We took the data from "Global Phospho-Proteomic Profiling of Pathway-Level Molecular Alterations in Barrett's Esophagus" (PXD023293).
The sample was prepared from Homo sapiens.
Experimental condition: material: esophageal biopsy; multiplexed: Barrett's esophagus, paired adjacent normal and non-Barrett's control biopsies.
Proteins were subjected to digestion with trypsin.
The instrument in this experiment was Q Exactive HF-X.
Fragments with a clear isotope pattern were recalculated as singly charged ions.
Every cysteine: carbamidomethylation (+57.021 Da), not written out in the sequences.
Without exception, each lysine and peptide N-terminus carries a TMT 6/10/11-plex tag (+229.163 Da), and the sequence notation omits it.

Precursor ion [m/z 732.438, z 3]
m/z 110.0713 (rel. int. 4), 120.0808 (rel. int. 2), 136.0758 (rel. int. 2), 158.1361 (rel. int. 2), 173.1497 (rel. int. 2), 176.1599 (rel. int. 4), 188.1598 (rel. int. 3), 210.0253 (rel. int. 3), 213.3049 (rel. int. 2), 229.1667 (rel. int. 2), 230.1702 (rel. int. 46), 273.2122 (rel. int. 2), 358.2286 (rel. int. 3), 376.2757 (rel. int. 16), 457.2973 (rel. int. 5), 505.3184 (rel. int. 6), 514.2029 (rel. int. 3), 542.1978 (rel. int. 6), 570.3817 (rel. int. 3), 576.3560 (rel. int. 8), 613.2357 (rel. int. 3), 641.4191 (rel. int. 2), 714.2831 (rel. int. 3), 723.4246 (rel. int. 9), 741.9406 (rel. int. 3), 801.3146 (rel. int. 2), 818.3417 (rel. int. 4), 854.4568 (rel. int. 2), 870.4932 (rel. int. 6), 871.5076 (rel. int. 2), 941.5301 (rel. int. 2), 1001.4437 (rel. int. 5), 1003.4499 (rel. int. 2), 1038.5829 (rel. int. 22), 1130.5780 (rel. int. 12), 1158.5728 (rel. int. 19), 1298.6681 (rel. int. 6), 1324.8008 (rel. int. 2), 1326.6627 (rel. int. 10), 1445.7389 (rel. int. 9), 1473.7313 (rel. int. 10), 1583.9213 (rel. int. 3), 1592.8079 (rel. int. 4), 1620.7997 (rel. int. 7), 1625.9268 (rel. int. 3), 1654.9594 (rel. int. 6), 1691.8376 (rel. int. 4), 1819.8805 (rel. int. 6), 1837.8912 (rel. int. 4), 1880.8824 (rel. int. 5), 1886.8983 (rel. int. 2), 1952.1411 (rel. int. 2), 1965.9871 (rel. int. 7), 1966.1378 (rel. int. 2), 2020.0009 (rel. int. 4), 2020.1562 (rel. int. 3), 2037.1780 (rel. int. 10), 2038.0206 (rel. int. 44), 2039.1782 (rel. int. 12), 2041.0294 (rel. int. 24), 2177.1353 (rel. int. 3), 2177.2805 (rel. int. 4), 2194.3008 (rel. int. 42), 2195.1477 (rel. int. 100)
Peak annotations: 136.0758: Imm-Y, 230.1702: whole tag, 358.2286: b2, 376.2757: y1, 457.2973: b3, 570.3817: b4, 641.4191: b5, 854.4568: y5, 871.5076: b7, 1324.8008: y7, 1625.9268: y10
Peptide call: GAVIATELKNNSYK, 90%
Chemical formula: C90[13C]12H170N21[15N]3O28
Calculated mass: 2194.2930 Da
Explained intensity: 15%
Cleavages seen: 7 of 13
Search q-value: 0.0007
From protein: Eukaryotic translation initiation factor 3 subunit D (EIF3D, O15371)
Protein positions: 418-431
Taxon: Homo sapiens
Precursor neutral mass: 2194.292 Da